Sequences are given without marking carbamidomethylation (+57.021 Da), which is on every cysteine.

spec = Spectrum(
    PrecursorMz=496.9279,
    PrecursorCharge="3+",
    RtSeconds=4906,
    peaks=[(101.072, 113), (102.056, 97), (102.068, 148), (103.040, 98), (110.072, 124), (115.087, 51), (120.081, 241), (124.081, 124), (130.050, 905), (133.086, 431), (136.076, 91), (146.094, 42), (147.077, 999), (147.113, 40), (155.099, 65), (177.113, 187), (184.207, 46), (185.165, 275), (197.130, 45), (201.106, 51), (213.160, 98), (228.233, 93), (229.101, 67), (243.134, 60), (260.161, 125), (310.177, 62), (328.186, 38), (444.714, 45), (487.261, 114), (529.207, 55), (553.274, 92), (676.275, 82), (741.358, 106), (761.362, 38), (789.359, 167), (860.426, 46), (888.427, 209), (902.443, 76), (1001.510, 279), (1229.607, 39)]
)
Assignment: VLDFEHFLPMLQ, probability 99%
Elemental formula: C71H105N15O18S | Precursor error: +9.1 ppm | Intensity explained: 66% | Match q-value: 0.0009 | Species: Homo sapiens | Precursor neutral mass: 1487.762 Da | Cleavage: one end was not made by the enzyme | Residues the ladder does not order: V1-L2, F4-H6, P9-M10
What each peak is: 147.077 y1, 260.161 y2, 213.160 b2, 328.186 b3, 741.358 b6, 888.427 b7, 444.714 b7^2, 1001.510 b8, 1229.607 b10, 130.050 y1-17, 243.134 y2-17, 310.177 b3-18, 185.165 a2, 201.106 internal-PM-28, 229.101 internal-PM, 529.207 internal-DFEH, 101.072 immonium Q, 102.056 immonium E, 110.072 immonium H, 120.081 immonium F

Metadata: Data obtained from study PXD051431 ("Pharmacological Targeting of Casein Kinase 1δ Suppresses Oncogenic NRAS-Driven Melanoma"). The sample analysed here came from Homo sapiens. The sample: strain: SK-MEL-103; material: cells; treatment: bait: FLAG-S-NRAS Q61R; extract: tandem affinity purification (anti-FLAG then S-protein). Proteolysis: trypsin. MS/MS on Q Exactive, fragmentation by HCD.